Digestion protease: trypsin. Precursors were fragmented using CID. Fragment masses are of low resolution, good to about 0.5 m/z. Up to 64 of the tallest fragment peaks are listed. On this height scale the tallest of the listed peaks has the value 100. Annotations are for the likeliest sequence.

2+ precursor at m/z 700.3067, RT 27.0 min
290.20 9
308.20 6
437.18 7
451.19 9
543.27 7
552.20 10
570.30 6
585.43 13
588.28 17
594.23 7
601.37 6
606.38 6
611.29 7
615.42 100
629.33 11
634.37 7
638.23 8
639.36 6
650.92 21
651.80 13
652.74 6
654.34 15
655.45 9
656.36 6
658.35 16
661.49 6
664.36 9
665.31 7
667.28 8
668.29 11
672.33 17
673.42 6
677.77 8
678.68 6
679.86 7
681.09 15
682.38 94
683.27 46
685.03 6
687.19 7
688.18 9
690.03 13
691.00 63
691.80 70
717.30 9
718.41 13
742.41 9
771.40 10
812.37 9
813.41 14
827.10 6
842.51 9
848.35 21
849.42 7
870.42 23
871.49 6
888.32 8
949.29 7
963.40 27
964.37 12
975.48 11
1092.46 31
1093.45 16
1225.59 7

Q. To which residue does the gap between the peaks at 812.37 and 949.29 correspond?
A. With a residue mass of 137.06, histidine (H) matches the gap of 136.92.

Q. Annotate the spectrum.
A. 451.19 = y_3 | 588.28 = y_4 | 717.30 = y_5 | 848.35 = y_6 | 963.40 = y_7 | 1092.46 = y_8 | 615.42 = y_9^2+ | 308.20 = b_3 | 437.18 = b_4 | 552.20 = b_5 | 812.37 = b_7 | 949.29 = b_8 | 1225.59 = b_10 | 570.30 = y_4-H2O | 290.20 = b_3-H2O | 691.00 = parent-H2O^2+ | 849.42 = y_6 M+1 | 964.37 = y_7 M+1 | 1093.45 = y_8 M+1

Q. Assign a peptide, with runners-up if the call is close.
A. {"GLHEDMEHFER": "very high, 99%"}